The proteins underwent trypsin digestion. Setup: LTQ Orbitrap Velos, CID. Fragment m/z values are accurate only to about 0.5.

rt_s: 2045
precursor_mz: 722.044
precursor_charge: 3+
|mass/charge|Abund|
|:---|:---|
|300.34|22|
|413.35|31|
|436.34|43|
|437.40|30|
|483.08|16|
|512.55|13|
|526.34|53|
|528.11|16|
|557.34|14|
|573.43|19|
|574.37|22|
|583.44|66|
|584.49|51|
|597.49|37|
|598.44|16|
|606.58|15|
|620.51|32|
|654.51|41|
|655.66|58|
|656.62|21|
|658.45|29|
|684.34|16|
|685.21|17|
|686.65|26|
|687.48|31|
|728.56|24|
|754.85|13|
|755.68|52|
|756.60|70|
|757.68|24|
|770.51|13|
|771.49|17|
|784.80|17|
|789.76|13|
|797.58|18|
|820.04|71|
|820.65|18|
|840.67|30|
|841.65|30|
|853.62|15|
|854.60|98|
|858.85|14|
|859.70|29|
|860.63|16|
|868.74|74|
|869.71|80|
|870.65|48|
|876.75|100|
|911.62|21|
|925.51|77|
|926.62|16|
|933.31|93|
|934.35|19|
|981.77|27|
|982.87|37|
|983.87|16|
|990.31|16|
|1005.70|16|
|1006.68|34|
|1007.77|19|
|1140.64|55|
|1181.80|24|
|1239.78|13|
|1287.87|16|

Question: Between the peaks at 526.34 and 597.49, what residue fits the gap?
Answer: That is a gap of 71.15, so it matches alanine (A) (residue mass 71.04).

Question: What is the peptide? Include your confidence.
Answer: ALINADELANDVAGAEALLDR[+10.0083] (prob. 99%)

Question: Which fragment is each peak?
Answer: [(300.34, "y2"), (413.35, "y3"), (526.34, "y4"), (597.49, "y5"), (620.51, "b12 2+"), (684.34, "b14 2+"), (784.80, "b16 2+"), (797.58, "y7"), (820.04, "b17 2+"), (840.67, "b8"), (841.65, "y16 2+"), (854.60, "y8"), (876.75, "b18 2+"), (911.62, "b9"), (925.51, "y9"), (926.62, "y9 isotope"), (933.31, "b19 2+"), (981.77, "b20-H2O 2+ or y19-H2O 2+"), (1140.64, "b11"), (1239.78, "b12")]

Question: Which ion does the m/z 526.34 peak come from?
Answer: The peak at m/z 526.34 belongs to y4, i.e. the last 4 residues (LLDR), charge 1+.

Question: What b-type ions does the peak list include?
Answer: b8, b9, b11, b12, b14, b16, b17, b18 and b19.

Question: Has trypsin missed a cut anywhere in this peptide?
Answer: No site was missed.